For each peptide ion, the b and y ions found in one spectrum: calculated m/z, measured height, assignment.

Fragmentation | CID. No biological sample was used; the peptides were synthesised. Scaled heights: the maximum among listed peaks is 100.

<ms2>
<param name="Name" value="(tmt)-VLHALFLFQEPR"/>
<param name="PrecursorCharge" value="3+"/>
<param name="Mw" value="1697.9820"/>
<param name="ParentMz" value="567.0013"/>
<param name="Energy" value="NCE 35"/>
<mz_values>272.17 290.19 325.71 329.24 338.67 382.26 395.22 401.21 442.32 455.79 468.75 512.33 525.29 529.27 579.38 585.87 650.42 676.34 714.42 763.50 789.43 910.57 936.49 1023.66 1049.58 1120.61</mz_values>
<intensity_values>17 31 54 2 1 51 1 8 35 100 3 53 2 20 9 10 26 52 17 5 28 2 27 1 6 1</intensity_values>
<assignment>"y2" "b3 2+" "b4 2+" "b1" "y5 2+" "b5 2+" "y6 2+" "y3" "b2" "b6 2+" "y7 2+" "b7 2+" "y8 2+" "y4" "b3" "b8 2+" "b4" "y5" "b10 2+" "b5" "y6" "b6" "y7" "b7" "y8" "y9"</assignment>
</ms2>

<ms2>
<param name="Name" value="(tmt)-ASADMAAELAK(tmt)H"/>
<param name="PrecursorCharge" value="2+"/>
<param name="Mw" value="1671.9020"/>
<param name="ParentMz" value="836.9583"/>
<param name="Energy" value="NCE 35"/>
<mz_values>301.21 388.24 459.28 513.33 550.31 574.30 584.37 697.46 705.34 759.42 776.38 826.50 847.42 897.54 968.57 976.46 1089.54 1099.61 1160.58 1214.64 1285.68 1372.71 1517.84</mz_values>
<intensity_values>3 4 4 7 2 32 5 9 8 100 13 3 4 8 4 12 8 20 7 3 2 4 6</intensity_values>
<assignment>"b1" "b2" "b3" "y2" "y8 2+" "b4" "y3" "y4" "b5" "b11 2+" "b6" "y5" "b7" "y6" "y7" "b8" "b9" "y8" "b10" "y9" "y10" "y11" "b11"</assignment>
</ms2>

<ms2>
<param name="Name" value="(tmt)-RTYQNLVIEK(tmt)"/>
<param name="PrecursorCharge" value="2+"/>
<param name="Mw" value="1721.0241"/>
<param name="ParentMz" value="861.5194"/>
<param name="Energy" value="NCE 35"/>
<mz_values>376.28 386.27 446.75 487.32 503.29 505.32 552.82 609.36 618.40 650.38 673.89 717.47 778.44 830.55 892.48 944.60 1005.57 1072.66 1104.64 1217.72 1235.72 1336.77 1346.76</mz_values>
<intensity_values>100 8 16 18 17 78 12 11 95 10 30 47 22 80 17 20 33 20 58 48 27 46 95</intensity_values>
<assignment>"y1" "b1" "b5 2+" "b2" "b6 2+" "y2" "b7 2+" "b8 2+" "y3" "b3" "b9 2+" "y4" "b4" "y5" "b5" "y6" "b6" "y7" "b7" "b8" "y8" "y9" "b9"</assignment>
</ms2>

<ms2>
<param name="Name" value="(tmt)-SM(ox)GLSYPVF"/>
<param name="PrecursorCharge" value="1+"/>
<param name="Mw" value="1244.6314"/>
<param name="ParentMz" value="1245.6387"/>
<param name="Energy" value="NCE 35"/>
<mz_values>464.24 521.26 634.34 721.38 884.44 929.44 981.49 1080.56</mz_values>
<intensity_values>2 3 16 34 100 1 5 51</intensity_values>
<assignment>"b2" "b3" "b4" "b5" "b6" "y8" "b7" "b8"</assignment>
</ms2>

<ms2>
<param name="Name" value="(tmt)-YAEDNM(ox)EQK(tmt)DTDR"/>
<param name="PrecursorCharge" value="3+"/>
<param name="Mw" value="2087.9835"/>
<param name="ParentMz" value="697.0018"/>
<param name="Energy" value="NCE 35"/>
<mz_values>391.19 593.31 708.34 849.91 957.94</mz_values>
<intensity_values>43 14 86 71 100</intensity_values>
<assignment>"y3" "b3" "b4" "b10 2+" "b12 2+"</assignment>
</ms2>

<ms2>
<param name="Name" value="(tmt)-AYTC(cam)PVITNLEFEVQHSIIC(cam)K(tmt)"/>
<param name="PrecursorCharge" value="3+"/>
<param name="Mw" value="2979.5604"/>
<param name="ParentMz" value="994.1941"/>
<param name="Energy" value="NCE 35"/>
<mz_values>301.21 376.28 425.26 464.27 493.79 536.31 557.82 565.32 607.35 649.39 671.87 725.35 745.41 762.47 809.93 822.40 849.51 866.47 921.47 923.49 974.01 986.57 1030.56 1034.55 1066.54 1080.09 1110.05 1114.62 1128.62 1135.60 1166.60 1208.63 1213.69 1223.14 1249.64 1259.16 1303.15 1340.69 1342.73 1362.73 1489.80 1491.77 1618.85 1638.84 1767.88 1845.97 1866.95 1947.02 1995.01</mz_values>
<intensity_values>6 62 4 11 6 36 4 11 13 58 9 47 23 38 13 11 100 23 70 60 66 34 15 49 40 9 30 53 43 21 40 11 25 13 13 17 17 26 17 15 15 17 8 11 11 4 11 2 9</intensity_values>
<assignment>"b1" "y1" "y5 2+" "b2" "y6 2+" "y2" "y7 2+" "b3" "y8 2+" "y3" "y9 2+" "b4" "y10 2+" "y4" "y11 2+" "b5" "y5" "y12 2+" "b6" "y13 2+" "y14 2+" "y6" "y15 2+" "b7" "b16 2+" "y16 2+" "b17 2+" "y7" "y17 2+" "b8" "b18 2+" "y18 2+" "y8" "b19 2+" "b9" "y19 2+" "b20 2+" "y20 2+" "y9" "b10" "y10" "b11" "y11" "b12" "b13" "y13" "b14" "y14" "b15"</assignment>
</ms2>